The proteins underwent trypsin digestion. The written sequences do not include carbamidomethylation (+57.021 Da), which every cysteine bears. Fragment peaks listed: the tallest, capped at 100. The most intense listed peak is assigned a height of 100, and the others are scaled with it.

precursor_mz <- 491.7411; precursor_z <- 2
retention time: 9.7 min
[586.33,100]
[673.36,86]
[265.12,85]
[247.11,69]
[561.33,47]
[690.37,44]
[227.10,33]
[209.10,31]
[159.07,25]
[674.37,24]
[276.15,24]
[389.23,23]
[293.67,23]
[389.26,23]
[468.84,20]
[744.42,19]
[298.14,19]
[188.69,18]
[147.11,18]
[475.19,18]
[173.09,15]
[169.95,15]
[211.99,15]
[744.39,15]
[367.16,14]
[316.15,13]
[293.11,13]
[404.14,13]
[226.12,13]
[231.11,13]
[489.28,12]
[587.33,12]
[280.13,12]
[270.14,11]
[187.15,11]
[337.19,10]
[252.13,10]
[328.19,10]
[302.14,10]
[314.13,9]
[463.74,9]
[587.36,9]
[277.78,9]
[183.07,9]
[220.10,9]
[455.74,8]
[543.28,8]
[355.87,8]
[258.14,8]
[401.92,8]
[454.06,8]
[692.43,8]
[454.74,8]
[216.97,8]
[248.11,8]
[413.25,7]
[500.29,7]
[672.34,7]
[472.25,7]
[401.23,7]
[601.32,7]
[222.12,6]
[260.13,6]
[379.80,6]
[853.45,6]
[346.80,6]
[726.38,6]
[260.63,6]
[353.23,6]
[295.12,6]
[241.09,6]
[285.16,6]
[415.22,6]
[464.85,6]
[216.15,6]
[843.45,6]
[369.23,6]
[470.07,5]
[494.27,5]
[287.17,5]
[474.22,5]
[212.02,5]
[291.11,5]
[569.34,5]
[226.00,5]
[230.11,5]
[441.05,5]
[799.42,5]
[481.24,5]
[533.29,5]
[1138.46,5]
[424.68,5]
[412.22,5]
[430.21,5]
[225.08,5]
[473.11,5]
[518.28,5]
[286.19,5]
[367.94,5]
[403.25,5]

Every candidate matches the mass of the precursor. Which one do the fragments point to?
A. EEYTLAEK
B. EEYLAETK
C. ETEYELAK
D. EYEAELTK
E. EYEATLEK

Answer: E

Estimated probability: 98%
Peak labels:
- 147.11: y(1)
- 276.15: y(2)
- 389.23: y(3)
- 561.33: y(5)
- 690.37: y(6)
- 853.45: y(7)
- 293.11: b(2)
- 258.14: y(2)-H2O
- 404.14: b(3)-H2O
- 475.19: b(4)-H2O
- 265.12: a(2)
- 415.22: EATL internal